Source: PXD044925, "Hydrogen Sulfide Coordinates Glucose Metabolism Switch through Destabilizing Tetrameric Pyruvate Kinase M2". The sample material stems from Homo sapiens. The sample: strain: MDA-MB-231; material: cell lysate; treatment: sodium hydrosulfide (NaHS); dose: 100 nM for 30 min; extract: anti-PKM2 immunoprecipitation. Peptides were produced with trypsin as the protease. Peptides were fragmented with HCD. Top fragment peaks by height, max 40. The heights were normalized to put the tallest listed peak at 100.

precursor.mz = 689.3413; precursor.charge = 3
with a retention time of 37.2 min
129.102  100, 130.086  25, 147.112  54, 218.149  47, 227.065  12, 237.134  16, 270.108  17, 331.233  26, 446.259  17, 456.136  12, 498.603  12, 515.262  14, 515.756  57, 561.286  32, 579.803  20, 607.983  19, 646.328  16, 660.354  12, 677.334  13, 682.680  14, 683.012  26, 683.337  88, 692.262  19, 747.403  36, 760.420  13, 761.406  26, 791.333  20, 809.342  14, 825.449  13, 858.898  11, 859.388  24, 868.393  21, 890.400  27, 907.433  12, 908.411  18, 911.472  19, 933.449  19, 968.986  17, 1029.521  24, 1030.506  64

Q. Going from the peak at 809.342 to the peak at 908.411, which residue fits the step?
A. The difference is 99.069, which corresponds to valine (V), residue mass 99.068.

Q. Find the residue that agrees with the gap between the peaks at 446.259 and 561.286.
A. The residue mass of asparagine (N) with deamidation is 115.027, which matches the gap of 115.027.

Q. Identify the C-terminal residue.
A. It is lysine (K).

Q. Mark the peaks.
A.
129.102	y1-H2O
683.337	p-H2O³⁺
1030.506	y10
515.756	y10²⁺
147.112	y1
218.149	y2
747.403	y14²⁺
561.286	y5
890.400	b9-H2O
761.406	y7
331.233	y3
130.086	y1-NH3
868.393	b17²⁺
579.803	y11²⁺
791.333	b8-H2O
692.262	b7-H2O
607.983	y18³⁺
911.472	y18²⁺
933.449	y9
908.411	b9
446.259	y4
968.986	y19²⁺
270.108	internal PGD
237.134	internal VH
646.328	y19³⁺
809.342	b8
825.449	y16²⁺
456.136	b5-H2O
660.354	y6
227.065	b2-H2O

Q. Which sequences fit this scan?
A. EDGN(+0.98)GVHVVKPGDTVN(+0.98)DIAK
Confidence: 95%